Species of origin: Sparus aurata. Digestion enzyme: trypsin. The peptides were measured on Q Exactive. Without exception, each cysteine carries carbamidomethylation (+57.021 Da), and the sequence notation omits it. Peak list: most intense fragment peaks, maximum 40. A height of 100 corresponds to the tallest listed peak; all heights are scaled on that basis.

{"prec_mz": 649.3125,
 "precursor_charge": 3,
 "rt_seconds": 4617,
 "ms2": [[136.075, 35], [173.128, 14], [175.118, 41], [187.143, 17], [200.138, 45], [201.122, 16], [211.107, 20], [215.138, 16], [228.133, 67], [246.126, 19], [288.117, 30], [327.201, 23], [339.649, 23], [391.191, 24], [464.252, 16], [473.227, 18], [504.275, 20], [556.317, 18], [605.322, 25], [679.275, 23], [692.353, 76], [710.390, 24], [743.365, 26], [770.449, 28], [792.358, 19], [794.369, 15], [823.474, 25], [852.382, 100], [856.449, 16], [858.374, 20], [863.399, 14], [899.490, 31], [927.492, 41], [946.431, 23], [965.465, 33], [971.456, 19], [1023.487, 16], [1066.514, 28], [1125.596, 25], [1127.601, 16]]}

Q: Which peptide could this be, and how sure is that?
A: {"QNTSHQLATLCSTLSER": "90%"}

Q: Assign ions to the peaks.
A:
y7: 852.382
y6: 692.353
y1: 175.118
y8: 965.465
y9: 1066.514
y5: 605.322
y3: 391.191
b6-H2O^2: 339.649
b6-NH3: 679.275
y4: 504.275
b7-NH3: 792.358
b8-NH3: 863.399

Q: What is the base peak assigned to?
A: The peak at m/z 852.382 belongs to y7, i.e. the last 7 residues (CSTLSER), charge 1+.

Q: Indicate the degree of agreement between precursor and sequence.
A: The m/z should be 649.3181 in theory, so the error is -8.6 ppm.

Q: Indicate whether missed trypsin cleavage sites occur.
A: No.